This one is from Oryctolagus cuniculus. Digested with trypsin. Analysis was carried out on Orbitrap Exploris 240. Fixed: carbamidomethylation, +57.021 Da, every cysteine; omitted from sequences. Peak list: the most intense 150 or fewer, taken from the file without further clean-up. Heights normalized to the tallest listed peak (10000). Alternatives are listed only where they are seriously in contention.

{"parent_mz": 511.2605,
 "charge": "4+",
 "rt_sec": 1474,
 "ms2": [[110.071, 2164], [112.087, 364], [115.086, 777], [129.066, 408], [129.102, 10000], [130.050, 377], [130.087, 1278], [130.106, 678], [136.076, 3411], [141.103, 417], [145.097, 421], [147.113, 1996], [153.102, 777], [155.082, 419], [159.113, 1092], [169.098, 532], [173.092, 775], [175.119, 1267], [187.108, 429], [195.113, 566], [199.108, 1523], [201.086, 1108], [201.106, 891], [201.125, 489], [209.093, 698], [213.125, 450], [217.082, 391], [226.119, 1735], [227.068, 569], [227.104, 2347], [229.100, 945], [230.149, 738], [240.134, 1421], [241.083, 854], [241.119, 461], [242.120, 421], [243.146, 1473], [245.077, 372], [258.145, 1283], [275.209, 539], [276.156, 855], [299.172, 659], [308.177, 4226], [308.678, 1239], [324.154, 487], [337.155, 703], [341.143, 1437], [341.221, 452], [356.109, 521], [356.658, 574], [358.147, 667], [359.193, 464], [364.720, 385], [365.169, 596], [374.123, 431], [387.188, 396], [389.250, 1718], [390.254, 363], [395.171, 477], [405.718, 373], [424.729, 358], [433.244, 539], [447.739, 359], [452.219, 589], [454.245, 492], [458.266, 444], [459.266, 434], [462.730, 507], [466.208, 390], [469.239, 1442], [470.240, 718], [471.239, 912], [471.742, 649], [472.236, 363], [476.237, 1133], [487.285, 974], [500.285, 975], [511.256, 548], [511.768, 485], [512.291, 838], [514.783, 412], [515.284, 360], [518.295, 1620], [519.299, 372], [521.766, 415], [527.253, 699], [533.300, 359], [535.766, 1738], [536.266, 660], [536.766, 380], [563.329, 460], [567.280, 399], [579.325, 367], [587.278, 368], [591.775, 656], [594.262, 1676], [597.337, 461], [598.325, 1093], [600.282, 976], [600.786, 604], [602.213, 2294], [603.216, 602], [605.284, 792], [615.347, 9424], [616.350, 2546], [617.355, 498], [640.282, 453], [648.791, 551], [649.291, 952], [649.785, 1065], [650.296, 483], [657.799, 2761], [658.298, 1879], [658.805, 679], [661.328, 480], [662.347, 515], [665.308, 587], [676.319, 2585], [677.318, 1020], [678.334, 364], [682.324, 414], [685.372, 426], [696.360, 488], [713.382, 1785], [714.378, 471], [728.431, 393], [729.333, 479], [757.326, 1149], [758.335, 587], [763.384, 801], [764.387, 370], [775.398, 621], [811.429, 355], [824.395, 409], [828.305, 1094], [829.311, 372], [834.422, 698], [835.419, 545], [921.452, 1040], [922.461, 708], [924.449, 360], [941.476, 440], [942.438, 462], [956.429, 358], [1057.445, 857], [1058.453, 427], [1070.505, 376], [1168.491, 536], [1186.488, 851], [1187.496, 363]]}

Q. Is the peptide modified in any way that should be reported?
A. No, none to report.

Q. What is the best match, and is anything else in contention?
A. KETKPEPMEEDLPENKK [confident, 99%]

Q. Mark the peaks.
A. 129.102 is y1-H2O, 130.087 is y1-NH3, 130.106 is y1-H2O isotope, 147.113 is y1, 230.149 is a2, 240.134 is b2-H2O, 241.119 is b2-NH3, 258.145 is b2, 275.209 is y2, 299.172 is y5-H2O^2+, 308.177 is y5^2+, 308.678 is y5^2+ isotope, 324.154 is internal-PEP, 341.143 is internal-PEN, 356.109 is internal-EED-H2O, 359.193 is b3, 364.720 is y6^2+, 374.123 is internal-EED, 389.250 is y3, 390.254 is y3 isotope, 405.718 is b7^2+, 462.730 is b8-NH3^2+, 469.239 is internal-PENK, 470.240 is internal-PENK isotope, 471.239 is b8^2+, 471.742 is b8^2+ isotope, 487.285 is b4, 500.285 is y4-H2O, 511.256 is precursor^4+, 518.295 is y4, 519.299 is y4 isotope, 527.253 is b9-NH3^2+, 535.766 is b9^2+, 536.266 is b9^2+ isotope, 536.766 is b9^2+ 2nd isotope, 591.775 is b10-NH3^2+, 597.337 is y5-H2O, 598.325 is y5-NH3, 600.282 is b10^2+, 600.786 is b10^2+ isotope, 602.213 is internal-PMEED, 603.216 is internal-PMEED isotope, 615.347 is y5, 616.350 is y5 isotope, 617.355 is y5 2nd isotope, 648.791 is b11-H2O^2+, 649.291 is b11-NH3^2+, 657.799 is b11^2+, 658.298 is b11^2+ isotope, 658.805 is b11^2+ 2nd isotope, 696.360 is b6-NH3, 713.382 is b6, 728.431 is y6, 924.449 is b8-NH3, 941.476 is b8
Likely interfering peptide: AQHEQYVAEAEEK (3+, m/z 511.24): 276.156 is y2, 466.208 is b4, 476.237 is y4, 594.262 is b5, 676.319 is y6, 757.326 is b6